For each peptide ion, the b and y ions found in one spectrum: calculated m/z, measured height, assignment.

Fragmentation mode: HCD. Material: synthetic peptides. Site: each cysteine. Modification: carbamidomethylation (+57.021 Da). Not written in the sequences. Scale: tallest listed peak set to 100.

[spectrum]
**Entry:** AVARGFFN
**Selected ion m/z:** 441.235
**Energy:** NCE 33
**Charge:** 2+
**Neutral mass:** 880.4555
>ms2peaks
moz=810.426, RelativeIntensity=7, label=y7
moz=749.409, RelativeIntensity=53, label=b7
moz=711.357, RelativeIntensity=100, label=y6
moz=640.320, RelativeIntensity=7, label=y5
moz=602.341, RelativeIntensity=58, label=b6
moz=455.272, RelativeIntensity=7, label=b5
moz=398.251, RelativeIntensity=7, label=b4
moz=280.129, RelativeIntensity=9, label=y2
moz=228.140, RelativeIntensity=3, label=b5++
moz=171.113, RelativeIntensity=19, label=b2
moz=133.061, RelativeIntensity=74, label=y1

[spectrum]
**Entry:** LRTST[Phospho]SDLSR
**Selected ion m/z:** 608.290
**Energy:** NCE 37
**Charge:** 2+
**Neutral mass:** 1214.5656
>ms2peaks
moz=946.388, RelativeIntensity=8, label=y8
moz=841.345, RelativeIntensity=17, label=b7
moz=577.294, RelativeIntensity=39, label=y5
moz=421.176, RelativeIntensity=22, label=b7++
moz=375.235, RelativeIntensity=100, label=y3
moz=270.192, RelativeIntensity=14, label=b2
moz=262.151, RelativeIntensity=12, label=y2
moz=175.119, RelativeIntensity=36, label=y1

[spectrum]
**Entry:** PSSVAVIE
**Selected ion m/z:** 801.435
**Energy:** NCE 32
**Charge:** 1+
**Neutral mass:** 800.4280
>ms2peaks
moz=654.382, RelativeIntensity=10, label=b7
moz=541.298, RelativeIntensity=69, label=b6
moz=442.230, RelativeIntensity=100, label=b5
moz=371.193, RelativeIntensity=29, label=b4
moz=272.124, RelativeIntensity=28, label=b3
moz=261.145, RelativeIntensity=10, label=y2
moz=185.092, RelativeIntensity=15, label=b2

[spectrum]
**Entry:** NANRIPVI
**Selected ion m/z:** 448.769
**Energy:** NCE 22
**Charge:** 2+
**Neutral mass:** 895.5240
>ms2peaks
moz=782.488, RelativeIntensity=6, label=y7
moz=765.437, RelativeIntensity=72, label=b7
moz=711.451, RelativeIntensity=38, label=y6
moz=597.408, RelativeIntensity=4, label=y5
moz=569.315, RelativeIntensity=93, label=b5
moz=456.231, RelativeIntensity=12, label=b4
moz=441.307, RelativeIntensity=4, label=y4
moz=391.748, RelativeIntensity=3, label=y7++
moz=383.222, RelativeIntensity=39, label=b7++
moz=333.688, RelativeIntensity=100, label=b6++
moz=328.223, RelativeIntensity=45, label=y3
moz=285.161, RelativeIntensity=20, label=b5++
moz=231.170, RelativeIntensity=1, label=y2
moz=186.087, RelativeIntensity=15, label=b2
moz=132.102, RelativeIntensity=46, label=y1

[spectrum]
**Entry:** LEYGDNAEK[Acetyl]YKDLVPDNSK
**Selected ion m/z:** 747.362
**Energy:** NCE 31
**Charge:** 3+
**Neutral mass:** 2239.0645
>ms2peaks
moz=1348.711, RelativeIntensity=2, label=y11
moz=1178.605, RelativeIntensity=6, label=y10
moz=1063.997, RelativeIntensity=2, label=y18++
moz=1015.542, RelativeIntensity=5, label=y9
moz=999.476, RelativeIntensity=13, label=y17++
moz=917.945, RelativeIntensity=11, label=y16++
moz=889.436, RelativeIntensity=5, label=y15++
moz=887.447, RelativeIntensity=7, label=y8
moz=831.920, RelativeIntensity=4, label=y14++
moz=772.420, RelativeIntensity=2, label=y7
moz=739.380, RelativeIntensity=6, label=y12++
moz=659.336, RelativeIntensity=9, label=y6
moz=589.806, RelativeIntensity=2, label=y10++
moz=560.267, RelativeIntensity=100, label=y5
moz=463.215, RelativeIntensity=5, label=y4
moz=348.188, RelativeIntensity=16, label=y3
moz=243.134, RelativeIntensity=48, label=b2
moz=234.145, RelativeIntensity=8, label=y2
moz=147.113, RelativeIntensity=6, label=y1

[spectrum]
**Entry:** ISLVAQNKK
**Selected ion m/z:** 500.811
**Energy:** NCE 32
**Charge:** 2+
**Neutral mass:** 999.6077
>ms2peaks
moz=887.531, RelativeIntensity=58, label=y8
moz=800.499, RelativeIntensity=44, label=y7
moz=726.414, RelativeIntensity=15, label=b7
moz=687.415, RelativeIntensity=75, label=y6
moz=588.346, RelativeIntensity=83, label=y5
moz=517.309, RelativeIntensity=11, label=y4
moz=444.269, RelativeIntensity=44, label=y8++
moz=400.753, RelativeIntensity=25, label=y7++
moz=389.251, RelativeIntensity=11, label=y3
moz=344.211, RelativeIntensity=12, label=y6++
moz=314.207, RelativeIntensity=8, label=b3
moz=275.208, RelativeIntensity=6, label=y2
moz=201.123, RelativeIntensity=61, label=b2
moz=147.113, RelativeIntensity=100, label=y1

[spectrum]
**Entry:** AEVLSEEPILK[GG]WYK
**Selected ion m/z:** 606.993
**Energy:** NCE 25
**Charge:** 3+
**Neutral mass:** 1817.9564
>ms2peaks
moz=1190.657, RelativeIntensity=19, label=y8
moz=1081.578, RelativeIntensity=26, label=b10
moz=1061.614, RelativeIntensity=90, label=y7
moz=874.467, RelativeIntensity=13, label=y13++
moz=851.477, RelativeIntensity=40, label=y5
moz=809.946, RelativeIntensity=88, label=y12++
moz=760.411, RelativeIntensity=98, label=y11++
moz=758.357, RelativeIntensity=16, label=b7
moz=738.393, RelativeIntensity=48, label=y4
moz=703.869, RelativeIntensity=77, label=y10++
moz=660.353, RelativeIntensity=14, label=y9++
moz=595.832, RelativeIntensity=14, label=y8++
moz=531.311, RelativeIntensity=56, label=y7++
moz=496.255, RelativeIntensity=22, label=y3
moz=413.239, RelativeIntensity=8, label=b4
moz=310.176, RelativeIntensity=20, label=y2
moz=300.155, RelativeIntensity=45, label=b3
moz=201.087, RelativeIntensity=100, label=b2
moz=147.113, RelativeIntensity=23, label=y1

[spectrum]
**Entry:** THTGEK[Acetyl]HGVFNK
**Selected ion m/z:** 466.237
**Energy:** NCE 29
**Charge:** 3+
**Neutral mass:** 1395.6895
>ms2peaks
moz=833.390, RelativeIntensity=2, label=b7
moz=701.373, RelativeIntensity=14, label=y6
moz=696.331, RelativeIntensity=10, label=b6
moz=648.328, RelativeIntensity=3, label=y11++
moz=625.799, RelativeIntensity=9, label=b11++
moz=579.799, RelativeIntensity=79, label=y10++
moz=568.778, RelativeIntensity=7, label=b10++
moz=564.314, RelativeIntensity=34, label=y5
moz=529.275, RelativeIntensity=24, label=y9++
moz=526.226, RelativeIntensity=3, label=b5
moz=507.293, RelativeIntensity=3, label=y4
moz=495.244, RelativeIntensity=13, label=b9++
moz=445.709, RelativeIntensity=23, label=b8++
moz=436.243, RelativeIntensity=12, label=y7++
moz=417.199, RelativeIntensity=8, label=b7++
moz=408.224, RelativeIntensity=15, label=y3
moz=351.190, RelativeIntensity=12, label=y6++
moz=340.162, RelativeIntensity=9, label=b3
moz=261.156, RelativeIntensity=18, label=y2
moz=239.114, RelativeIntensity=100, label=b2
moz=147.113, RelativeIntensity=31, label=y1
moz=131.081, RelativeIntensity=3, label=y2++

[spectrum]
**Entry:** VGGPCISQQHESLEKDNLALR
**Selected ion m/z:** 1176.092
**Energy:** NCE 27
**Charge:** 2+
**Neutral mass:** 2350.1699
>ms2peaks
moz=1992.944, RelativeIntensity=5, label=b18
moz=1767.898, RelativeIntensity=32, label=y15
moz=1765.817, RelativeIntensity=27, label=b16
moz=1680.866, RelativeIntensity=9, label=y14
moz=1650.790, RelativeIntensity=12, label=b15
moz=1552.808, RelativeIntensity=19, label=y13
moz=1522.695, RelativeIntensity=22, label=b14
moz=1424.749, RelativeIntensity=49, label=y12
moz=1393.653, RelativeIntensity=10, label=b13
moz=1287.690, RelativeIntensity=31, label=y11
moz=1280.569, RelativeIntensity=8, label=b12
moz=1193.537, RelativeIntensity=41, label=b11
moz=1158.648, RelativeIntensity=53, label=y10
moz=1126.558, RelativeIntensity=31, label=y20++
moz=1098.047, RelativeIntensity=82, label=y19++
moz=1089.036, RelativeIntensity=7, label=b20++
moz=1071.616, RelativeIntensity=13, label=y9
moz=1069.537, RelativeIntensity=35, label=y18++
moz=1064.494, RelativeIntensity=39, label=b10
moz=958.532, RelativeIntensity=29, label=y8
moz=940.995, RelativeIntensity=14, label=y16++
moz=927.435, RelativeIntensity=18, label=b9
moz=884.453, RelativeIntensity=17, label=y15++
moz=829.489, RelativeIntensity=36, label=y7
moz=799.377, RelativeIntensity=11, label=b8
moz=701.394, RelativeIntensity=27, label=y6
moz=586.367, RelativeIntensity=100, label=y5
moz=584.286, RelativeIntensity=24, label=b6
moz=472.324, RelativeIntensity=6, label=y4
moz=471.202, RelativeIntensity=7, label=b5
moz=359.240, RelativeIntensity=17, label=y3
moz=288.203, RelativeIntensity=11, label=y2
moz=175.119, RelativeIntensity=30, label=y1

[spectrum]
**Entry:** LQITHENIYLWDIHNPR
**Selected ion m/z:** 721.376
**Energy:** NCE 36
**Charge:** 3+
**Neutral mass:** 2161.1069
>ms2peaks
moz=1569.781, RelativeIntensity=4, label=y12
moz=1440.738, RelativeIntensity=10, label=y11
moz=1326.695, RelativeIntensity=4, label=y10
moz=1225.658, RelativeIntensity=8, label=b10
moz=1213.611, RelativeIntensity=26, label=y9
moz=1112.573, RelativeIntensity=23, label=b9
moz=1050.548, RelativeIntensity=47, label=y8
moz=949.510, RelativeIntensity=53, label=b8
moz=937.464, RelativeIntensity=89, label=y7
moz=853.924, RelativeIntensity=3, label=y13++
moz=836.426, RelativeIntensity=63, label=b7
moz=820.428, RelativeIntensity=7, label=b13++
moz=751.385, RelativeIntensity=89, label=y6
moz=722.383, RelativeIntensity=26, label=b6
moz=636.358, RelativeIntensity=100, label=y5
moz=593.341, RelativeIntensity=10, label=b5
moz=525.778, RelativeIntensity=3, label=y8++
moz=523.274, RelativeIntensity=78, label=y4
moz=475.259, RelativeIntensity=3, label=b8++
moz=469.236, RelativeIntensity=10, label=y7++
moz=418.717, RelativeIntensity=13, label=b7++
moz=386.215, RelativeIntensity=41, label=y3
moz=376.196, RelativeIntensity=4, label=y6++
moz=355.234, RelativeIntensity=3, label=b3
moz=318.682, RelativeIntensity=10, label=y5++
moz=272.172, RelativeIntensity=54, label=y2
moz=262.140, RelativeIntensity=24, label=y4++
moz=242.150, RelativeIntensity=64, label=b2
moz=175.119, RelativeIntensity=23, label=y1

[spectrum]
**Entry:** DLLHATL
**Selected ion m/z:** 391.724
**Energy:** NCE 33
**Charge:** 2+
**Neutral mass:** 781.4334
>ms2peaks
moz=651.346, RelativeIntensity=17, label=b6
moz=554.330, RelativeIntensity=33, label=y5
moz=550.298, RelativeIntensity=36, label=b5
moz=479.261, RelativeIntensity=52, label=b4
moz=441.246, RelativeIntensity=32, label=y4
moz=233.150, RelativeIntensity=11, label=y2
moz=229.118, RelativeIntensity=25, label=b2
moz=132.102, RelativeIntensity=100, label=y1

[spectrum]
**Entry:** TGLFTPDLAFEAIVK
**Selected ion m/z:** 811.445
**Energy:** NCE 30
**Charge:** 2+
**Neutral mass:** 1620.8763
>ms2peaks
moz=1350.730, RelativeIntensity=13, label=y12
moz=1203.662, RelativeIntensity=30, label=y11
moz=1102.614, RelativeIntensity=100, label=y10
moz=1005.562, RelativeIntensity=3, label=y9
moz=890.535, RelativeIntensity=6, label=y8
moz=777.451, RelativeIntensity=6, label=y7
moz=706.413, RelativeIntensity=6, label=y6
moz=602.335, RelativeIntensity=5, label=y11++
moz=559.345, RelativeIntensity=3, label=y5
moz=551.811, RelativeIntensity=13, label=y10++
moz=520.277, RelativeIntensity=11, label=b5
moz=430.302, RelativeIntensity=4, label=y4
moz=419.229, RelativeIntensity=7, label=b4
moz=359.265, RelativeIntensity=2, label=y3
moz=272.160, RelativeIntensity=32, label=b3
moz=246.181, RelativeIntensity=4, label=y2
moz=159.076, RelativeIntensity=4, label=b2
moz=147.113, RelativeIntensity=4, label=y1